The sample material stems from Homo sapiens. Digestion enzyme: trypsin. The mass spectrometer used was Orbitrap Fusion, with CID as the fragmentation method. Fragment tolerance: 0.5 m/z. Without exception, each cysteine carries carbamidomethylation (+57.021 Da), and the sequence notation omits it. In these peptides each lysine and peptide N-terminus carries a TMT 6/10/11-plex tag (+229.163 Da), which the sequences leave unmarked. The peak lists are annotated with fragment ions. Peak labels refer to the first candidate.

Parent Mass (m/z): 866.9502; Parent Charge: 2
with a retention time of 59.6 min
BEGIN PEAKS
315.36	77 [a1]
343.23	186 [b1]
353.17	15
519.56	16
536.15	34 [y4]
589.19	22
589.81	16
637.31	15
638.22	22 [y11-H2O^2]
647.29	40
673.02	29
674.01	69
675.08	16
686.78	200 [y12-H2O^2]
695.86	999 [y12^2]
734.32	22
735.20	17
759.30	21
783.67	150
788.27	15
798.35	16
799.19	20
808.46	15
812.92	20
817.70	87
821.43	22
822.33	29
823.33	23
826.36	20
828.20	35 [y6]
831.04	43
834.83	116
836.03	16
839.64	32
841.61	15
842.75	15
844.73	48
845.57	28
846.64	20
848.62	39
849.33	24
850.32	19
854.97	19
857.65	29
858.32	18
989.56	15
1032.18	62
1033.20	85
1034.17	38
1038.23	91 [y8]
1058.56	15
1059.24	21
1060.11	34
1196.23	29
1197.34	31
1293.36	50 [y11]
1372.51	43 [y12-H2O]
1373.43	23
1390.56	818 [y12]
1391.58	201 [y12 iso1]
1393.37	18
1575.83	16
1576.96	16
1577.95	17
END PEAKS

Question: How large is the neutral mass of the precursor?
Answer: The value is 1731.886 Da, the product of (m/z − 1.00728) and 2.

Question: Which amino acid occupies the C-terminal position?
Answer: R, arginine.

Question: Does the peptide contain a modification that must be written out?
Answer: None.

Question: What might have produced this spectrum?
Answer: IPPGTPIYECNSR [0.98]

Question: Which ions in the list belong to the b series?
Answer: b1.

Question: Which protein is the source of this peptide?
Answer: Histone-lysine N-methyltransferase SUV39H2 (SUV39H2, Q9H5I1), residues 220 to 232.

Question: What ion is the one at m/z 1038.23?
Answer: The ion y8 gives the peak at m/z 1038.23; it corresponds to the last 8 residues (PIYECNSR), charge 1+.

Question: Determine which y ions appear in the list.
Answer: y4, y6, y8, y11 and y12.